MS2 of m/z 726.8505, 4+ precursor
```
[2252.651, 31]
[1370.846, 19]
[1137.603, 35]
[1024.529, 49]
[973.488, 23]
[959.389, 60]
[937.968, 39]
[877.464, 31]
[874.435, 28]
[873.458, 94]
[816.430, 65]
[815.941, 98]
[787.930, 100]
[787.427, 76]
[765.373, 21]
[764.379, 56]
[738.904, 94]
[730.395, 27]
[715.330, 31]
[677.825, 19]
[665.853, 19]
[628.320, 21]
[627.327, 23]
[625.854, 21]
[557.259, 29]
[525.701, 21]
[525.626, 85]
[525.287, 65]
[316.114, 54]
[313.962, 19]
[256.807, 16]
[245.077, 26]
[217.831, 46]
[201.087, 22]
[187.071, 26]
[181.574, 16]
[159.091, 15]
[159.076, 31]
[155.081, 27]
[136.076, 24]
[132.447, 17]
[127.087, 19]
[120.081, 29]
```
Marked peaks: 627.327 is y6, 764.379 is y7 +H, 877.464 is y8 +I, 1024.529 is y9 +F, 1137.603 is y10 +L, 625.854 is y11++ +L, 738.904 is y13++ +PE, 787.427 is y14++ +P, 525.287 is y14+++, 815.941 is y15++ +G, 873.458 is y16++ +D, 937.968 is y17++ +E, 973.488 is y18++ +A, 557.259 is b5, 715.330 is b7 +SA, 959.389 is b9 +ED, 730.395 is y13-NH3++, 127.087 is internal-GP-CO, 155.081 is internal-GP, 159.076 is internal-SA, 187.071 is internal-GE, 201.087 is internal-AE, 245.077 is internal-ED, 316.114 is internal-GEE, 120.081 is imm(F), 525.626 is y14+++ 13C, 787.930 is y14++ 13C
Top candidate: IGEEQSAEDAEDGPPELLFIHGGH(cam)TAK
How sure: 60%
Competing matches: IGEEQSAEDAEDGPPELLFIHGGHTAK(cam) (5%)
Precursor neutral mass: 2903.373 Da

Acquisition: Material from Homo sapiens was analysed. Digestion: trypsin. Note that the data were acquired on Q Exactive with HCD fragmentation.